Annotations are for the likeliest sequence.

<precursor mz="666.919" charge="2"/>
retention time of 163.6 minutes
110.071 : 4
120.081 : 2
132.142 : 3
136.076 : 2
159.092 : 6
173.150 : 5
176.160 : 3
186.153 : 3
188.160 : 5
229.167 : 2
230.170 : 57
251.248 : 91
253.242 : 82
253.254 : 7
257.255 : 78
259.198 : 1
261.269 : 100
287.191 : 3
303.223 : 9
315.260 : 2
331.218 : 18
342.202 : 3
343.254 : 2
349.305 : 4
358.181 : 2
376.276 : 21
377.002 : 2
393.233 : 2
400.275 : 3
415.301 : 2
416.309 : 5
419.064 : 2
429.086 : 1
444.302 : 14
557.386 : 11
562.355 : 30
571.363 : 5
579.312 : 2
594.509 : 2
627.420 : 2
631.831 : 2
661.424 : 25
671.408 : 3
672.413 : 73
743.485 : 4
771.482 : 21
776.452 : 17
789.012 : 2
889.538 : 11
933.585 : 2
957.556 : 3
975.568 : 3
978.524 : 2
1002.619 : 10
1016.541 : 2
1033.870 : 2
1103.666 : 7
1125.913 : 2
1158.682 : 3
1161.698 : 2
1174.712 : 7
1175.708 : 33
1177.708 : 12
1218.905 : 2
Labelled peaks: 376.276 -> y1 +K[TMT6plex], 562.355 -> y2 +W, 661.424 -> y3 +V, 776.452 -> y4 +D, 889.538 -> y5 +L, 1002.619 -> y6 +L, 331.218 -> b1 +[TMT6plex]-T, 444.302 -> b2 +L, 557.386 -> b3 +L, 672.413 -> b4 +D, 771.482 -> b5 +V, 957.556 -> b6 +W, 303.223 -> a1, 416.309 -> a2, 743.485 -> a5, 342.202 -> LLD internal, 159.092 -> Imm-W, 230.170 -> intact tag
Candidate: [TMT6plex]-TLLDVWK[TMT6plex] (0.99)
Modifications: a TMT 6/10/11-plex tag on the N-terminus and a TMT 6/10/11-plex tag on K7 | Molecular formula: C58[13C]8H107N11[15N]2O15 | Matched intensity: 40% | Bond coverage: 6 of 6 | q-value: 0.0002 | From protein: Rho GTPase-activating protein 12/27 (MGAL_10B060470, A0A8B6E9F3) | Location: 227-233 | Protein's organism: Mytilus galloprovincialis | Neutral mass: 1331.823 Da

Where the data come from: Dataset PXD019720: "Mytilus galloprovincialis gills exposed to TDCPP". This one is from Mytilus galloprovincialis. Digestion protease: trypsin. Data acquired on LTQ Orbitrap Elite.